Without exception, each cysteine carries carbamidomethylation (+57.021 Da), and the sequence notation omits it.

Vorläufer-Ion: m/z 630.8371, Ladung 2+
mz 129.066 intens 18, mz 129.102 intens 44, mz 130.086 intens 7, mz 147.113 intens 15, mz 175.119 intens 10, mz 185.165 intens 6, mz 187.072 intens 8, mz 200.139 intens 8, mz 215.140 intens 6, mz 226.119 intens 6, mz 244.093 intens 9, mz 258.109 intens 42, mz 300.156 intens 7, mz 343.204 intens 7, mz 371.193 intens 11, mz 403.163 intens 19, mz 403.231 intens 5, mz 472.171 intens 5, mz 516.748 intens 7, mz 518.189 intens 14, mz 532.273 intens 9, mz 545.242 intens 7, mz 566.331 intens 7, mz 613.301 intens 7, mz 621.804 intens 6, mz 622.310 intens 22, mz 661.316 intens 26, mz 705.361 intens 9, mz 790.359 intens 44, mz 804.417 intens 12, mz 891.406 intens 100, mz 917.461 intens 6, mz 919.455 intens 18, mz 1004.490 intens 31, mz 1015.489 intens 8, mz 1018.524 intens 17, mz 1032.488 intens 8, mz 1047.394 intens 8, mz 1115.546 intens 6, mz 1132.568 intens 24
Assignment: KNVDVMQEAVK
Conf.: very high, 99%
Modified residues: none
Elemental formula: C53H93N15O18S
Calculated mass: 1259.6544 Da
Backbone bonds with an ion: 6 of 10
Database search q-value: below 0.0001
Order not fixed by the main ion series: D4-V5, M6-A9
Ion assignments: {"y1": 147.11, "y6": 705.36, "y8": 919.46, "y9": 1018.52, "y10": 1132.57, "b9": 1015.49, "y1-H2O": 129.10, "y1-NH3": 130.09, "y10-NH3": 1115.55, "b2-NH3": 226.12, "internal EAV": 300.16}
Likely interfering peptide: AGELTEEEVER [z=2] - b2 129.07, y1 175.12, b3 258.11, b4 371.19, y3 403.23, y4 532.27, y5 661.32, y6 790.36, y7 891.41, y8 1004.49

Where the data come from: The biological source of the sample is Scophthalmus maximus. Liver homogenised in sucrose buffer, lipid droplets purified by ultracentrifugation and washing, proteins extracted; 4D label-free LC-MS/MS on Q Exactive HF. Recorded for this sample: material: liver lipid droplets; time: 48 hours post-injection; treatment: PBS injection (control). Digestion enzyme: trypsin. Note that the data were acquired on Q Exactive HF with HCD fragmentation.